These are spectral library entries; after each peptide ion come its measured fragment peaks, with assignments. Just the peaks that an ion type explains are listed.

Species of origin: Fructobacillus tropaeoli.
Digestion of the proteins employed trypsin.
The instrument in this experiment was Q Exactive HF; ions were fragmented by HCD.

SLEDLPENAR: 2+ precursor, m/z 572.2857
60.045 37 a1
70.066 73 Imm-P
84.045 21 Imm-E-H2O
86.097 307 Imm-L/I
87.056 48 Imm-N
102.055 52 Imm-E
173.129 999 a2
175.119 75 y1
201.123 411 b2
227.066 26 internal ED-H2O
243.133 21 internal LE
245.077 86 internal ED
330.165 51 b3
343.171 18 y3-NH3
358.161 43 internal LED
360.199 50 y3
427.178 24 b4-H2O
445.192 101 b4
489.240 21 y4
569.265 30 y5-NH3
586.294 479 y5
699.376 95 y6
814.404 44 y7
Reliability: 99%